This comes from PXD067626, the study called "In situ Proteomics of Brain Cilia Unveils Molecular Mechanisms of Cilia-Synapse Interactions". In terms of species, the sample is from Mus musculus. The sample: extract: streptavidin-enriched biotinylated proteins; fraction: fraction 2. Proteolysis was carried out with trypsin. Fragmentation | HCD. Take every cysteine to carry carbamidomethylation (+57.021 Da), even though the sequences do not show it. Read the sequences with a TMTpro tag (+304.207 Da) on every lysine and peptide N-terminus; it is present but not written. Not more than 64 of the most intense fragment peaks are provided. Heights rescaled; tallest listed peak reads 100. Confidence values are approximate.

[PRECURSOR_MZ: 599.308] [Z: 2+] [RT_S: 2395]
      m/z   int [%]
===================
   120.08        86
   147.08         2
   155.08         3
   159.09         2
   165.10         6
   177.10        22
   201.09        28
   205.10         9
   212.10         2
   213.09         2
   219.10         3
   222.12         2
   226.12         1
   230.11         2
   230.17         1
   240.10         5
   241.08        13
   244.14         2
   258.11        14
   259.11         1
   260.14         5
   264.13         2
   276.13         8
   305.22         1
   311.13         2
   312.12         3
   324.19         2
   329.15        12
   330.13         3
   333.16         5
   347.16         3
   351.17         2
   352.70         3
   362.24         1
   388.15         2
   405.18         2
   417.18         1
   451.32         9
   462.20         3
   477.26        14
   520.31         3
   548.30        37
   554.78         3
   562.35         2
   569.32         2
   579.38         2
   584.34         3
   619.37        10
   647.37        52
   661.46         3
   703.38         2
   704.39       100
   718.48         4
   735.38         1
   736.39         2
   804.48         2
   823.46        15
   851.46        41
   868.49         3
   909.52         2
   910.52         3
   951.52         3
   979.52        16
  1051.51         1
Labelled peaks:
  219.10 y2 +EA
  347.16 y3 +Q
  362.24 b1 +G
  477.26 b2 +D
  548.30 b3 +A
  647.37 b4 +V
  704.39 b5 +G
  851.46 b6 +F
  979.52 b7 +Q
  201.09 y2-18
  329.15 y3-18
  330.13 y3-17
  520.31 a3
  619.37 a4
  823.46 a6
  951.52 a7
  177.10 int GF-28
  205.10 int GF
  230.11 int QE-28
  240.10 int QE-18
  258.11 int QE
  276.13 int FQ
  333.16 int GFQ
  405.18 int FQE
  462.20 int GFQE
  120.08 imm. F
  305.22 intact tag
ID: GDAVGFQEA (prob. 0.99)
Modified residues: only the fixed ones; Elemental formula: C46[13C]7H81N11[15N]2O18; Matched intensity: 83%; Bond coverage: 7 of 8; From protein: Protein bassoon (Bsn, O88737); Protein positions: 2082-2090; Taxon: Mus musculus